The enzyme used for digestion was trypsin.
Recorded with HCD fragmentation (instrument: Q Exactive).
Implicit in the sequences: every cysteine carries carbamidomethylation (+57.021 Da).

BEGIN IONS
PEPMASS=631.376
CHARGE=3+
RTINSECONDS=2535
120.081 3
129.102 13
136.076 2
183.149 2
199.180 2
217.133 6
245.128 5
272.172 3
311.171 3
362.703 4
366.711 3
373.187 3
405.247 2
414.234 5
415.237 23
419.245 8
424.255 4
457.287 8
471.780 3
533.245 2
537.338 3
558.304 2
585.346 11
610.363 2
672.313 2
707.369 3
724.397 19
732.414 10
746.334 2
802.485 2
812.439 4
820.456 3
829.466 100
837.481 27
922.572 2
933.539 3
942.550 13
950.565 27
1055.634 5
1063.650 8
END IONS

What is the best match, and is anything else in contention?
* KVGEPVNLLIPFQGKPR - 99%

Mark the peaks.
immonium F at 120.081; int. PF-CO at 217.133; int. PF at 245.128; y2 at 272.172; int. PVN at 311.171; b7^2+ at 362.703; y6^2+ at 366.711; int. PFQ at 373.187; b4 at 414.234; y7^2+ at 415.237; b8^2+ at 419.245; int. PVNL at 424.255; y4 at 457.287; y8^2+ at 471.780; int. PVNLL at 537.338; int. PFQGK at 558.304; y5 at 585.346; b7-NH3 at 707.369; b7 at 724.397; y6 at 732.414; y7-NH3 at 812.439; b8-NH3 at 820.456; y7 at 829.466; b8 at 837.481; a9 at 922.572; b9-NH3 at 933.539; y8 at 942.550; b9 at 950.565; y9 at 1055.634; b10 at 1063.650